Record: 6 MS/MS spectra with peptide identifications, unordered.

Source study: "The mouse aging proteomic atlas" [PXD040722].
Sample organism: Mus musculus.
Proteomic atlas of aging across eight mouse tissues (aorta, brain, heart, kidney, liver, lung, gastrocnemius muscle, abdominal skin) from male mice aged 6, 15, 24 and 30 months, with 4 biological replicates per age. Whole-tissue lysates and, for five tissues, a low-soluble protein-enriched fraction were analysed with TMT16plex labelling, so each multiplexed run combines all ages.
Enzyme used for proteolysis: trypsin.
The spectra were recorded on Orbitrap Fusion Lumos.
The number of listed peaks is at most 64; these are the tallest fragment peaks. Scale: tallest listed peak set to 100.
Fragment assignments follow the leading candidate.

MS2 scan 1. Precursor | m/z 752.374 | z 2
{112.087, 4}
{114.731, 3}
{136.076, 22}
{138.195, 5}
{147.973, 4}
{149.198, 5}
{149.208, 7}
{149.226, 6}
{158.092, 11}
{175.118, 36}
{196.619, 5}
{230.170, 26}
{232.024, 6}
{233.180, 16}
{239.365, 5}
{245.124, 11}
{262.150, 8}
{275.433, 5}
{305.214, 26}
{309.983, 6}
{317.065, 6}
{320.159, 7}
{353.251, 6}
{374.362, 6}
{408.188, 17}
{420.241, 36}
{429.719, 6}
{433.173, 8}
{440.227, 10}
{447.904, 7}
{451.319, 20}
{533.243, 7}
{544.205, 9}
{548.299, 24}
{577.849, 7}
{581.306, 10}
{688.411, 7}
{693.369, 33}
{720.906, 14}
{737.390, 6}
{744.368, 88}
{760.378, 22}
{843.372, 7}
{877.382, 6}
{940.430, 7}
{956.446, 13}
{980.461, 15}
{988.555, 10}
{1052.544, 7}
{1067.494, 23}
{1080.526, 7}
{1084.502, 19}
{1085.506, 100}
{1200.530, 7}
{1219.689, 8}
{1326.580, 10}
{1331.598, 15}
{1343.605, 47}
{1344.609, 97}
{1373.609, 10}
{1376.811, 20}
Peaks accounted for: 175.118: y1 +R | 262.150: y2 +S | 581.306: y5 +GVY | 744.368: y6 +Y | 956.446: y8 +PD | 1084.502: y9 +Q | 420.241: b1 +[+304.2071]-D | 548.299: b2 +Q | 760.378: b4 +PD | 980.461: b6 +YG | 158.092: y1-17 | 245.124: y2-17 | 408.188: y3-17 | 320.159: YGV internal | 433.173: PDYG internal | 112.087: imm(R-17) | 136.076: imm(Y) | 305.214: whole tag
Assignment: [+304.2071]-DQPDYGVYSR (confidence 99%)
Matched intensity: 38%
Backbone bonds with an ion: 7 of 9
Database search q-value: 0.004

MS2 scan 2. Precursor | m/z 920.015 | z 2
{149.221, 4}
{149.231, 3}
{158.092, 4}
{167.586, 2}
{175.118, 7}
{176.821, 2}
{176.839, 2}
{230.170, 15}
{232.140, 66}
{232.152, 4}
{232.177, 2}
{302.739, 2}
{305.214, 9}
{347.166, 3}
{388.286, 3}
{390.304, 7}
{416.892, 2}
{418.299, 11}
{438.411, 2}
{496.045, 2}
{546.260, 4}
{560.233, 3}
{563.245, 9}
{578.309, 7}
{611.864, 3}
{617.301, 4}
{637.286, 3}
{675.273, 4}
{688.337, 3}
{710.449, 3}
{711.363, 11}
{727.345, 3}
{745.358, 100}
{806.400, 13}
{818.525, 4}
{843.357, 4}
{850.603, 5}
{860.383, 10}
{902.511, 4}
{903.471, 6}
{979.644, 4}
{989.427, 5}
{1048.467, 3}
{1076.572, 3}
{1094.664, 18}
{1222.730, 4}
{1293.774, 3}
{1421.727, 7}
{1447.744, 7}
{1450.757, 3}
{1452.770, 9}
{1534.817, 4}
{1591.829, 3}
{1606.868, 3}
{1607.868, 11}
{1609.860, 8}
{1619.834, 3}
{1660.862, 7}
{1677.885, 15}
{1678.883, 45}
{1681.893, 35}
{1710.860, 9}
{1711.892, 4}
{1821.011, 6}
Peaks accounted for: 175.118: y1 +R | 232.140: y2 +G | 347.166: y3 +D | 546.260: y5 +AQ | 617.301: y6 +A | 688.337: y7 +A | 745.358: y8 +G | 860.383: y9 +D | 989.427: y10 +E | 1421.727: y11 +K[+304.2071] | 711.363: y11(2+) | 418.299: b1 +[+304.2071]-I | 850.603: b2 +K[+304.2071] | 979.644: b3 +E | 1094.664: b4 +D | 1222.730: b6 +GA | 611.864: b6(2+) | 1293.774: b7 +A | 1607.868: b10 +AQD | 158.092: y1-17 | 727.345: y8-18 | 843.357: y9-17 | 390.304: a1 | 305.214: whole tag
Assignment: [+304.2071]-IK[+304.2071]EDGAAAQDGR (confidence 99%)
Matched intensity: 53%
Backbone bonds with an ion: 10 of 11
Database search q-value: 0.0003

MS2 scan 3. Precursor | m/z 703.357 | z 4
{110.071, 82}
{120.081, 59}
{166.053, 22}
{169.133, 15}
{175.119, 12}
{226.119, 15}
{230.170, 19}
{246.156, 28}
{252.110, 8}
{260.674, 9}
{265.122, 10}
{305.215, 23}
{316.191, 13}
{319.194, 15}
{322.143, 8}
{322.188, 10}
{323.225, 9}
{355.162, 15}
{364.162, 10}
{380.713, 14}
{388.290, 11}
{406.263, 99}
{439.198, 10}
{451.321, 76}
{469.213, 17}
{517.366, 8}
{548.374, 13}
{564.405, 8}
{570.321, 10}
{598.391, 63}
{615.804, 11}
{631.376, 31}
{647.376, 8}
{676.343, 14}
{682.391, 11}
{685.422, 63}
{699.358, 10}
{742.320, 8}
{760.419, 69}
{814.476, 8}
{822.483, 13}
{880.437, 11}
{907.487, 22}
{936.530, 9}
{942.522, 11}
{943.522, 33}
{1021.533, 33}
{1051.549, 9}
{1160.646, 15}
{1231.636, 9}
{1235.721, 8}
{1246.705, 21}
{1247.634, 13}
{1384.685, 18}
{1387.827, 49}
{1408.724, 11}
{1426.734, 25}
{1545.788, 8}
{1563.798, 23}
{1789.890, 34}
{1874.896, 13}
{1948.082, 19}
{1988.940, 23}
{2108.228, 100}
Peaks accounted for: 451.321: y1 +K[+304.2071] | 598.391: y2 +F | 685.422: y3 +S | 822.483: y4 +H | 936.530: y5 +N | 1051.549: y6 +D | 1426.734: y9 +FLD | 1563.798: y10 +H | 1789.890: y12 +PE | 406.263: b1 +[+304.2071]-T | 631.376: b3 +PQ | 760.419: b4 +E | 907.487: b5 +F | 1021.533: b6 +N | 1247.634: b8 +PE | 1384.685: b9 +H | 880.437: b12(2+) +FLD | 1874.896: b13 +D | 1988.940: b14 +N | 1408.724: y9-18 | 1545.788: y10-18 | 226.119: PQ internal | 252.110: NH internal | 355.162: PQE internal | 364.162: PEH internal | 110.071: imm(H) | 120.081: imm(F) | 305.215: whole tag
Assignment: [+304.2071]-TPQEFNPEHFLDDNHSFK[+304.2071] (confidence 99%)
Matched intensity: 60%
Backbone bonds with an ion: 13 of 17
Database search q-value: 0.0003

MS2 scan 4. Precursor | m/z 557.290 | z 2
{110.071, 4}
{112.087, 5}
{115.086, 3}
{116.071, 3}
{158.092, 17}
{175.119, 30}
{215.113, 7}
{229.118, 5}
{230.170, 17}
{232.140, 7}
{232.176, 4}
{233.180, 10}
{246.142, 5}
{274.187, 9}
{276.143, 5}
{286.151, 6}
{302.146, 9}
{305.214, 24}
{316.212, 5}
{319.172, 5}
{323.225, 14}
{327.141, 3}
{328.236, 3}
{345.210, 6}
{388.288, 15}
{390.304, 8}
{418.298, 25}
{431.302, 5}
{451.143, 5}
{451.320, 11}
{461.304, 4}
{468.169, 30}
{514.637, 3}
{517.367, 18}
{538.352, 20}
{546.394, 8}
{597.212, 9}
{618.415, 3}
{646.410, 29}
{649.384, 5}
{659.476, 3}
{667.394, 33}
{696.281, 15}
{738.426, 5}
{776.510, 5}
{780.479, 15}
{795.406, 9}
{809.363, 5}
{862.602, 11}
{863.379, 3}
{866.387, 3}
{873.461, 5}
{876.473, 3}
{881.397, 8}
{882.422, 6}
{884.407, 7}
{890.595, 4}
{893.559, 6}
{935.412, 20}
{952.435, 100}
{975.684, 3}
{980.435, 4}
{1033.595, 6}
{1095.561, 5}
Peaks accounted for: 175.119: y1 +R | 232.140: y2 +G | 319.172: y3 +S | 468.169: y4 +C[+45.9877] | 597.212: y5 +E | 696.281: y6 +V | 418.298: b1 +[+304.2071]-L | 517.367: b2 +V | 646.410: b3 +E | 795.406: b4 +C[+45.9877] | 158.092: y1-17 | 215.113: y2-17 | 302.146: y3-17 | 451.143: y4-17 | 390.304: a1 | 618.415: a3 | 112.087: imm(R-17) | 305.214: whole tag
Assignment: [+304.2071]-LVEC[+45.9877]SGR (confidence 90%)

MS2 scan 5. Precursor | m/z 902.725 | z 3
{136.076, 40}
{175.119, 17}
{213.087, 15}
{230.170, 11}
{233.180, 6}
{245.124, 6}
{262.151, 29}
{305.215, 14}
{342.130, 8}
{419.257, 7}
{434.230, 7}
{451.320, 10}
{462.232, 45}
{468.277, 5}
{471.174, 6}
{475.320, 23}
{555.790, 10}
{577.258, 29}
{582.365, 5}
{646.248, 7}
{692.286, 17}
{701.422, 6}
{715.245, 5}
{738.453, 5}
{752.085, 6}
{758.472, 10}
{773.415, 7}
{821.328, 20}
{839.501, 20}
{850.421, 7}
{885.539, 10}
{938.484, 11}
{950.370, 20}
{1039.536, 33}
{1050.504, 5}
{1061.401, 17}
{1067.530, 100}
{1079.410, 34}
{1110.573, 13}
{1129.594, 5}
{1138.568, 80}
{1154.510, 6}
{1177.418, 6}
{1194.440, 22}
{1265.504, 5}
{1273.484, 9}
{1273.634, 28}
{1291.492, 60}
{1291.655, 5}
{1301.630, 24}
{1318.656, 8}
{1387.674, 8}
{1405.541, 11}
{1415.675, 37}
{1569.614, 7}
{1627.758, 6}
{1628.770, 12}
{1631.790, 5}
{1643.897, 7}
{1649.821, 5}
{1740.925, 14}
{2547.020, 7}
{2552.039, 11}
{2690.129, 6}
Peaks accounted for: 175.119: y1 +R | 262.151: y2 +S | 462.232: y4 +AE | 577.258: y5 +D | 692.286: y6 +D | 821.328: y7 +E | 950.370: y8 +E | 1079.410: y9 +E | 1194.440: y10 +D | 1291.492: y11 +P | 646.248: y11(2+) | 1405.541: y12 +N | 434.230: b5(2+) | 938.484: b6 +A | 1067.530: b7 +E | 1138.568: b8 +A | 1301.630: b9 +Y | 1415.675: b10 +N | 1627.758: b12 +PD | 245.124: y2-17 | 1061.401: y9-18 | 1177.418: y10-17 | 1273.484: y11-18 | 701.422: b4-17 | 850.421: b5-17 | 1050.504: b7-17 | 1039.536: a7 | 1110.573: a8 | 1273.634: a9 | 1387.674: a10 | 213.087: PD internal | 342.130: PDE internal | 471.174: PDEE internal | 715.245: PDEEED internal | 136.076: imm(Y) | 305.215: whole tag
Assignment: [+304.2071]-RASVC[+45.9877]AEAYNPDEEEDDAESR (confidence 90%)

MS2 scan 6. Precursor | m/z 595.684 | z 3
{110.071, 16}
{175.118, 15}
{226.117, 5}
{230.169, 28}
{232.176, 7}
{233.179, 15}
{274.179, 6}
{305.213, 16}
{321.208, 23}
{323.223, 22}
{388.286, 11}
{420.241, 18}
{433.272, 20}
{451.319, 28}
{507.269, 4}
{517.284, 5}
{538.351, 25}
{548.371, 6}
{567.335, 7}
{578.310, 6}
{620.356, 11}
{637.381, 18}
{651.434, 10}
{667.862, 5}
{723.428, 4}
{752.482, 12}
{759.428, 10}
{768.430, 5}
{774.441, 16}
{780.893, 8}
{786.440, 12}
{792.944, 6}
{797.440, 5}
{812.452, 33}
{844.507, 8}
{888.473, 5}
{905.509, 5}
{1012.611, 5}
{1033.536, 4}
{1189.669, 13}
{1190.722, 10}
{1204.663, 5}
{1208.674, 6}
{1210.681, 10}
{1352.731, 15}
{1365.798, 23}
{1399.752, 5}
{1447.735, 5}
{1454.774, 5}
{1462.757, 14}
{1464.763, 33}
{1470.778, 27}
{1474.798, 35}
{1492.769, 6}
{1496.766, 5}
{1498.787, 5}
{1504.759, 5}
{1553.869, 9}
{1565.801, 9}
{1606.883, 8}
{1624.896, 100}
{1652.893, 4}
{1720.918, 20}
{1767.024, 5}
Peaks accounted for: 451.319: y1 +K[+304.2071] | 538.351: y2 +S | 651.434: y3 +L | 752.482: y4 +T | 1365.798: y9 | 420.241: b1 +[+304.2071]-D | 507.269: b2 +S | 620.356: b3 +L | 517.284: b6(2+) +REQ | 667.862: b9(2+) +TLS | 759.428: b4-17 | 888.473: b5-17 | 305.213: whole tag
Assignment: [+304.2071]-DSLREQTLSK[+304.2071] (confidence 99%)
Matched intensity: 20%
Backbone bonds with an ion: 7 of 9
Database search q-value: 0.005